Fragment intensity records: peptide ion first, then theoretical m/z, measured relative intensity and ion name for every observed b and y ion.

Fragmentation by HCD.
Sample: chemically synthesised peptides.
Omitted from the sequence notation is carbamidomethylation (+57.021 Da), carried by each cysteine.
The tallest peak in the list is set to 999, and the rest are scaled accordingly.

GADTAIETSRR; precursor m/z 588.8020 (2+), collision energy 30
```text
(175.119,214) y(1)+
(416.178,71) b(5)+
(467.259,999) y(8)++
(519.300,71) y(4)+
(524.773,143) y(9)++
```

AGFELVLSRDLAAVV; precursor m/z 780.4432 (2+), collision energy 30
```text
(118.086,50) y(1)+
(217.155,470) y(2)+
(276.134,130) b(3)+
(288.192,40) y(3)+
(359.229,30) y(4)+
(405.177,210) b(4)+
(518.261,220) b(5)+
(544.790,529) b(10)++
(587.340,290) y(6)+
(601.332,300) b(11)++
(617.329,200) b(6)+
(636.851,360) b(12)++
(672.370,100) b(13)++
(730.413,90) b(7)+
(743.441,80) y(7)+
(817.445,30) b(8)+
(830.473,250) y(8)+
(943.557,370) y(9)+
(973.547,100) b(9)+
(1042.625,300) y(10)+
(1088.573,370) b(10)+
(1155.710,150) y(11)+
(1201.658,190) b(11)+
(1272.695,400) b(12)+
(1343.732,999) b(13)+
(1442.800,40) b(14)+
```

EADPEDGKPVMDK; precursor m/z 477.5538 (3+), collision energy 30
```text
(147.113,120) y(1)+
(201.087,40) b(2)+
(262.140,80) y(2)+
(295.154,120) y(5)++
(387.713,70) y(7)++
(393.180,120) y(3)+
(445.226,110) y(8)++
(492.249,30) y(4)+
(509.747,120) y(9)++
(558.274,999) y(10)++
(589.301,390) y(5)+
(615.787,130) y(11)++
(651.306,30) y(12)++
(774.418,70) y(7)+
(889.445,160) y(8)+
(1018.487,70) y(9)+
```

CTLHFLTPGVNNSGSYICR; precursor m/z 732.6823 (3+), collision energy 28
```text
(175.119,100) y(1)+
(262.086,10) b(2)+
(335.150,210) y(2)+
(375.170,10) b(3)+
(386.694,20) b(6)++
(437.218,90) b(7)++
(448.234,210) y(3)+
(478.716,10) y(8)++
(512.229,150) b(4)+
(514.255,180) b(9)++
(535.738,50) y(9)++
(563.789,90) b(10)++
(611.297,280) y(4)+
(620.811,10) b(11)++
(659.297,220) b(5)+
(662.309,729) y(12)++
(677.832,80) b(12)++
(698.329,230) y(5)+
(712.833,180) y(13)++
(721.348,240) b(13)++
(755.350,999) y(6)+
(772.381,390) b(6)+
(842.383,589) y(7)+
(873.429,959) b(7)+
(956.425,380) y(8)+
(1027.503,420) b(9)+
(1070.468,420) y(9)+
(1126.571,290) b(10)+
(1169.537,10) y(10)+
(1226.558,50) y(11)+
(1240.614,60) b(11)+
(1323.611,20) y(12)+
```

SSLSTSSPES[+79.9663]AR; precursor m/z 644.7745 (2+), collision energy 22
```text
(175.071,100) b(2)+
(175.119,90) y(1)+
(246.156,60) y(2)+
(288.155,290) b(3)+
(375.187,410) b(4)+
(476.235,130) b(5)+
(501.200,150) y(9)++
(557.742,569) y(10)++
(563.267,190) b(6)+
(639.250,949) y(5)+
(650.299,160) b(7)+
(726.282,869) y(6)+
(813.314,989) y(7)+
(914.362,819) y(8)+
(1001.394,999) y(9)+
(1114.478,80) y(10)+
```

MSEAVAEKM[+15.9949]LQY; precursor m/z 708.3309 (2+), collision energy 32
```text
(182.081,290) y(1)+
(219.080,609) b(2)+
(310.140,200) y(2)+
(348.122,709) b(3)+
(419.159,999) b(4)+
(423.224,40) y(3)+
(497.223,70) b(9)++
(518.228,180) b(5)+
(553.765,30) b(10)++
(570.259,100) y(4)+
(698.354,290) y(5)+
(827.397,220) y(6)+
(846.403,140) b(8)+
(898.434,629) y(7)+
(993.438,220) b(9)+
(997.502,230) y(8)+
(1068.539,130) y(9)+
(1106.522,180) b(10)+
(1197.582,40) y(10)+
(1234.581,20) b(11)+
(1284.614,40) y(11)+
```

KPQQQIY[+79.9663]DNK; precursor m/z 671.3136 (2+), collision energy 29
```text
(147.113,200) y(1)+
(226.155,380) b(2)+
(261.156,999) y(2)+
(354.214,40) b(3)+
(376.183,90) y(3)+
(482.272,20) b(4)+
(558.740,40) y(8)++
(598.261,40) b(9)++
(607.266,749) y(9)++
(610.331,90) b(5)+
(619.212,190) y(4)+
(723.415,370) b(6)+
(732.296,100) y(5)+
(966.444,170) b(7)+
(988.414,70) y(7)+
(1081.471,959) b(8)+
(1116.472,120) y(8)+
(1195.514,350) b(9)+
(1213.525,390) y(9)+
```